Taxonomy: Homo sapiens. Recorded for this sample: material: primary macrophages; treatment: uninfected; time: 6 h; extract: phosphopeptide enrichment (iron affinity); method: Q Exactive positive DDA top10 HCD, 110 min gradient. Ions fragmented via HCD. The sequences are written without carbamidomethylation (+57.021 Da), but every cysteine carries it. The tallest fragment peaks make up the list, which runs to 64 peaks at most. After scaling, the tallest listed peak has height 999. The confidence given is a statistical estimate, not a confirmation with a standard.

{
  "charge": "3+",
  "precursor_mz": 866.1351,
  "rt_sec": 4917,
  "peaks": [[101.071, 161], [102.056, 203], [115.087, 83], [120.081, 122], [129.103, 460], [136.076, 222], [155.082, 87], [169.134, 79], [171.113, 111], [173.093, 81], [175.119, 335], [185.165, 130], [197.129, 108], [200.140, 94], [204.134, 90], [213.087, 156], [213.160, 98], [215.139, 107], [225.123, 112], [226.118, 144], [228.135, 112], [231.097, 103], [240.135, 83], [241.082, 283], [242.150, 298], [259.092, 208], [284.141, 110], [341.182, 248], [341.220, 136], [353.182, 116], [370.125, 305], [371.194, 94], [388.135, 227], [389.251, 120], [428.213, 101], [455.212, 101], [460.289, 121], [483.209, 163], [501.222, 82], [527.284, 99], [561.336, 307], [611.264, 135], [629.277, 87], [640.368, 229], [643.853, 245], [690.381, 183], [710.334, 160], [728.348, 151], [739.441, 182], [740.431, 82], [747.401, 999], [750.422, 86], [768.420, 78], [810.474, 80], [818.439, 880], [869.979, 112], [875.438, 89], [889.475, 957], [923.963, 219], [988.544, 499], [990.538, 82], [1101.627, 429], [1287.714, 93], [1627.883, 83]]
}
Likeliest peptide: EEELQVIQPDKSVLVAAGETATLR 99%
Mods: none
Calculated monoisotopic mass: 2595.3756 Da
Bonds covered: 15 of 23
Protein: Tyrosine-protein phosphatase non-receptor type substrate 1 (SIRPA, P78324)
Organism: Homo sapiens
What each peak is: 747.401 is y7, 889.475 is y9, 818.439 is y8, 988.544 is y10, 1101.627 is y11, 175.119 is y1, 561.336 is y5, 370.125 is b3-H2O, 242.150 is internal LQ, 241.082 is b2-H2O, 341.182 is internal PDK, 640.368 is internal PDKSVL, 388.135 is b3, 259.092 is b2, 102.056 is a1, 690.381 is y6, 483.209 is b4-H2O, 101.071 is imm Q, 710.334 is b6-H2O, 213.087 is internal PD, 728.348 is b6, 226.118 is internal QP, 341.220 is internal LQV, 611.264 is b5-H2O, 185.165 is internal VI-CO, 460.289 is y4, 389.251 is y3, 353.182 is internal ELQ-H2O, 228.135 is internal QV, 869.979 is y17-NH3²⁺, 171.113 is internal VA, 197.129 is internal TL-H2O, 215.139 is internal TL, 231.097 is a2, 428.213 is internal PDKS, 527.284 is internal PDKSV, 213.160 is internal VI, 371.194 is internal ELQ, 200.140 is internal QV-CO, 155.082 is internal TA-H2O, 629.277 is b5, 501.222 is b4, 173.093 is internal TA